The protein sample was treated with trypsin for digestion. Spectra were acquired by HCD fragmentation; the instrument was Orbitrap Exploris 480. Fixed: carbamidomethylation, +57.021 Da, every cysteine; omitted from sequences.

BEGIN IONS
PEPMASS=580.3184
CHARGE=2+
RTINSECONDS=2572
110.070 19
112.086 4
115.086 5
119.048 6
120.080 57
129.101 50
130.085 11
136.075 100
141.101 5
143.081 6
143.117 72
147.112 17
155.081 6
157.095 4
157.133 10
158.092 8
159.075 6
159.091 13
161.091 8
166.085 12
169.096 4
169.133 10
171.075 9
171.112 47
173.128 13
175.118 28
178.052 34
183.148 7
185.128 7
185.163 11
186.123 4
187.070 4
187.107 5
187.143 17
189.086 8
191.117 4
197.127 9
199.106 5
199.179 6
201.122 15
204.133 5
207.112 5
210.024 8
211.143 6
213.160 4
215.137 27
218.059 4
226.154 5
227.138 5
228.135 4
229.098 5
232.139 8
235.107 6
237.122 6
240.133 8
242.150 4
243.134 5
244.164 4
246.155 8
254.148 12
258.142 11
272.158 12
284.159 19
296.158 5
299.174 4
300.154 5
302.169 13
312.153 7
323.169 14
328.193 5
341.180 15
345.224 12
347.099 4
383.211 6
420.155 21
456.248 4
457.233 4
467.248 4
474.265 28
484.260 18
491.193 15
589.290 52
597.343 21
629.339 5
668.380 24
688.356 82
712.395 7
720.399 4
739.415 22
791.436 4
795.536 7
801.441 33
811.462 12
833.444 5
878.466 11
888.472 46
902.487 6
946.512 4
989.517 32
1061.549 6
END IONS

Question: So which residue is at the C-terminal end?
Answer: Arginine [R].

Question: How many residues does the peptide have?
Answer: Its length is 11 residues.

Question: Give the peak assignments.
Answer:
* 175.118 = y1 +R
* 232.139 = y2 +G
* 345.224 = y3 +L
* 474.265 = y4 +E
* 589.290 = y5 +D
* 688.356 = y6 +V
* 801.441 = y7 +L
* 888.472 = y8 +S
* 989.517 = y9 +T
* 171.112 = b2 +GL
* 272.158 = b3 +T
* 158.092 = y1-NH3
* 328.193 = y3-NH3
* 457.233 = y4-NH3
* 254.148 = b3-H2O
* 341.180 = b4-H2O
* 143.117 = a2
* 244.164 = a3
* 284.159 = int LTS-H2O
* 300.154 = int ELG
* 302.169 = int LTS
* 112.086 = imm. R-NH3

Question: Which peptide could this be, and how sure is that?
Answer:
#1 GLTSLVDELGR, probability 99%

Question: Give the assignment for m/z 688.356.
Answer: Ion: y6. m/z: 688.356. Corresponds to the last 6 residues (VDELGR), charge 1+.

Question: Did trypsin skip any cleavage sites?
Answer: It has none.

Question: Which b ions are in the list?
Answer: b2 and b3.